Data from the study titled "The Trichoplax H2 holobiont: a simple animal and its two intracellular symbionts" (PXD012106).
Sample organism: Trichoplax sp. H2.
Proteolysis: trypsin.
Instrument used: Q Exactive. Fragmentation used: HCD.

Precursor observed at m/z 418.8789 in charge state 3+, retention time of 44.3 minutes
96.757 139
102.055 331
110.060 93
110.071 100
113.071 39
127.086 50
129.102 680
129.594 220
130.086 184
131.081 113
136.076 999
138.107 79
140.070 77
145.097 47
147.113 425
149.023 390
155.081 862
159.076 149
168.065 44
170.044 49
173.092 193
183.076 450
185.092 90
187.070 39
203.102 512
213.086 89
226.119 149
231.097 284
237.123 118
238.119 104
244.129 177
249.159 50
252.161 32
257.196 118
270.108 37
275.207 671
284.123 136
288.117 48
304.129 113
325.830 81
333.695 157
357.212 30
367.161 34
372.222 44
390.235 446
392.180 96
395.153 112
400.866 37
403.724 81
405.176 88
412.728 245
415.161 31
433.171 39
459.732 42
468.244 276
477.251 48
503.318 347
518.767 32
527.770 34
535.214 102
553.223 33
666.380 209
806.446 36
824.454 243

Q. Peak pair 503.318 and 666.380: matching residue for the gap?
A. The peaks are 163.062 apart, matching tyrosine (Y) with residue mass 163.063.

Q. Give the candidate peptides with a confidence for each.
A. EATEGTYIDKK - 99%

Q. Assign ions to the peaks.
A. 147.113 = y1, 275.207 = y2, 138.107 = y2^2+, 390.235 = y3, 503.318 = y4, 252.161 = y4^2+, 666.380 = y5, 333.695 = y5^2+, 824.454 = y7, 412.728 = y7^2+, 477.251 = y8^2+, 527.770 = y9^2+, 129.102 = y1-H2O, 130.086 = y1-NH3, 257.196 = y2-H2O, 129.594 = y2-NH3^2+, 372.222 = y3-H2O, 806.446 = y7-H2O, 403.724 = y7-H2O^2+, 468.244 = y8-H2O^2+, 518.767 = y9-H2O^2+, 183.076 = b2-H2O, 284.123 = b3-H2O, 102.055 = a1, 173.092 = a2, 131.081 = GT-CO internal, 159.076 = GT internal, 187.070 = EG internal, 203.102 = TE-CO internal, 213.086 = TE-H2O internal, 231.097 = TE internal, 244.129 = DK internal, 270.108 = TEG-H2O internal, 288.117 = TEG internal, 357.212 = IDK internal, 392.180 = YID internal, 136.076 = imm Y

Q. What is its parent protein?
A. Small ribosomal subunit protein uS17 (TRIADDRAFT_38115, B3S5R7, Trichoplax adhaerens), residues 45 to 55.